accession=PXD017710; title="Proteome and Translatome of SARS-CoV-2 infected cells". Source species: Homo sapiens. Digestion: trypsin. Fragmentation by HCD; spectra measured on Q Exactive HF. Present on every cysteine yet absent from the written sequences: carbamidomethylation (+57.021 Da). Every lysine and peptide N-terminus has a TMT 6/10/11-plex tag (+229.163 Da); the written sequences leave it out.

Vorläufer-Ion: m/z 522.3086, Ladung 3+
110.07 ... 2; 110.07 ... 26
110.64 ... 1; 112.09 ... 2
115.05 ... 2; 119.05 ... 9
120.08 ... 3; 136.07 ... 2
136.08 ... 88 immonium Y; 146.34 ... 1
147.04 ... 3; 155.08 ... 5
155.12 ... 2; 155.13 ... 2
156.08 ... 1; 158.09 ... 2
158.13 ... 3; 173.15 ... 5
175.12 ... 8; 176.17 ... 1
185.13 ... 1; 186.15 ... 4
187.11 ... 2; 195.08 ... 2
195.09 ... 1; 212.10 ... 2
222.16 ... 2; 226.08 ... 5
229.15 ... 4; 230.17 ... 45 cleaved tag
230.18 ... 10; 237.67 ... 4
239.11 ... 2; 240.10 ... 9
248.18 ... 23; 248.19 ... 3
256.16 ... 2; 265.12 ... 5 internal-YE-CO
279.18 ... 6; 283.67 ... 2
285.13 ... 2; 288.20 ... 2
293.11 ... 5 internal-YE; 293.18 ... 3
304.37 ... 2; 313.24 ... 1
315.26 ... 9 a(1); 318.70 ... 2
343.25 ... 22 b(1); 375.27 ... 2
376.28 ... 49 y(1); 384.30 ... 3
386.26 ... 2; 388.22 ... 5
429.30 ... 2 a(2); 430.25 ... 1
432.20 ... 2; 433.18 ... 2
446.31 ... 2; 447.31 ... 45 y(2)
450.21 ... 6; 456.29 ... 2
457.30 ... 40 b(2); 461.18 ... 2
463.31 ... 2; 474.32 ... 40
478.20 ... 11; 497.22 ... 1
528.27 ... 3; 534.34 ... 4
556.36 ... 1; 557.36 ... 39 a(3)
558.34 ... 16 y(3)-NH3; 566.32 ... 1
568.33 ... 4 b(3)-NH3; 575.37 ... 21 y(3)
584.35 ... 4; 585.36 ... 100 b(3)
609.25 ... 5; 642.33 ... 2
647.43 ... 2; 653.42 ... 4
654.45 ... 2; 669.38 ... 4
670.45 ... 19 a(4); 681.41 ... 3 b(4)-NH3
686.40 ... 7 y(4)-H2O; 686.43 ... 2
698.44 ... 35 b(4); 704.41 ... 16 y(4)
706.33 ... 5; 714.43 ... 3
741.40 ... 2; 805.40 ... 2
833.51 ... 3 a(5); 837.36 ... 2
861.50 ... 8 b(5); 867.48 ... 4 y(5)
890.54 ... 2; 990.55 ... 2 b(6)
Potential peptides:
* INQLYEQAK [firm, 99%]
Modifications: only the fixed ones
Share of listed intensity explained: 65%
Protein match: Fermitin family homolog 2 (FERMT2, Q96AC1)
Residues: 291-299
Precursor neutral mass: 1563.904 Da